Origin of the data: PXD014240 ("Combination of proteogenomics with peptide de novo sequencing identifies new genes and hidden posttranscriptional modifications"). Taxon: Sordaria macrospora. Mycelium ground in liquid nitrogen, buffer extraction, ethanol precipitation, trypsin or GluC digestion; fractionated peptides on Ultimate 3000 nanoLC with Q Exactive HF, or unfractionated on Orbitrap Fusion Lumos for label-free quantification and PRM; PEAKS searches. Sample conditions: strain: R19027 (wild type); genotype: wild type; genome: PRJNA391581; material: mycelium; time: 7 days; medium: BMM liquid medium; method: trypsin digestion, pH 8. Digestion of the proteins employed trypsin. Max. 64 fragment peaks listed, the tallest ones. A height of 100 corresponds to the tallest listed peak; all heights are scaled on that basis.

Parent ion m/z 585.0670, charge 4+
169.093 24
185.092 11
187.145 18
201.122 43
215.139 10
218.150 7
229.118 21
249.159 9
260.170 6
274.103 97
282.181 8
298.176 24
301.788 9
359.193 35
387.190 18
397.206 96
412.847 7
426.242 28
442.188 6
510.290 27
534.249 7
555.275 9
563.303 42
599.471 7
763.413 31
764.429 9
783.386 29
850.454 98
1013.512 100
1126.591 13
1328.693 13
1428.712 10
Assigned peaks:
- y9, 1013.512
- y8, 850.454
- b3, 274.103
- int ADIP, 397.206
- y2-NH3, 201.122
- y5, 563.303
- a4, 359.193
- y7, 763.413
- b8, 783.386
- y4, 426.242
- int PALDL, 510.290
- int DI, 229.118
- int LT-CO, 187.145
- b4, 387.190
- y12, 1328.693
- y10, 1126.591
- int LT, 215.139
- b6, 555.275
- int IPA, 282.181
- y2, 218.150
Suggested sequence: SADIPALDLLTTLYSSLHHAAK 0.99
Formula: C105H169N27O33
Calculated mass: 2336.2376 Da
Explained intensity: 85%
Organism: Sordaria macrospora
Precursor neutral mass: 2336.239 Da
Cleavage: one end was not made by the enzyme